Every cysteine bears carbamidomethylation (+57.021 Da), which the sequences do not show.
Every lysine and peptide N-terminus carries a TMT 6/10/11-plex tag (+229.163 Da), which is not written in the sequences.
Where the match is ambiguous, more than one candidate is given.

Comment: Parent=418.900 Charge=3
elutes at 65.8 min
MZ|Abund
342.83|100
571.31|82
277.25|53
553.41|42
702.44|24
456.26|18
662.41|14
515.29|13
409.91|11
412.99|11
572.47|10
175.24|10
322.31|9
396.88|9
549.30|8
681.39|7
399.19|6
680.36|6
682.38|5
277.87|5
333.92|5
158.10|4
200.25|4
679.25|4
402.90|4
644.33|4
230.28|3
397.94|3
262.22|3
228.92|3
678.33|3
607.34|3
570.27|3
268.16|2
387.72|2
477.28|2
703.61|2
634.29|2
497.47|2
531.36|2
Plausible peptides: {"ILDMPGHSR": "confident, 99%"}
Modified residues: only the fixed ones
Bonds covered: 5 of 8
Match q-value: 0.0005
Taxon: Paratrimastix pyriformis
Observed mass: 1253.678 Da
Specificity: one end was not made by the enzyme
Stretches of unproven order: I1-D3, P5-G6
Peak labels: y1-NH3 = 158.10, y1 = 175.24, y2 = 262.22, y5²⁺ = 277.25, y6²⁺ = 342.83, y3 = 399.19, p-H2O³⁺ = 412.99, y4 or b2 = 456.26, b7²⁺ = 497.47, y5 = 553.41, b3 = 571.31, b3 M+1 = 572.47, b4 = 702.44, b4 M+1 = 703.61

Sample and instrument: Taxon: Paratrimastix pyriformis. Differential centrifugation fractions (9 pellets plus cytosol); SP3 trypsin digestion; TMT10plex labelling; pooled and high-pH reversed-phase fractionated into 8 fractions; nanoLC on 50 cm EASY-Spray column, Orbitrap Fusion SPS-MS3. Protease used: trypsin. Spectra were acquired by CID fragmentation; the instrument was Orbitrap Fusion. Low-resolution MS/MS; allow 0.5 m/z on fragment masses.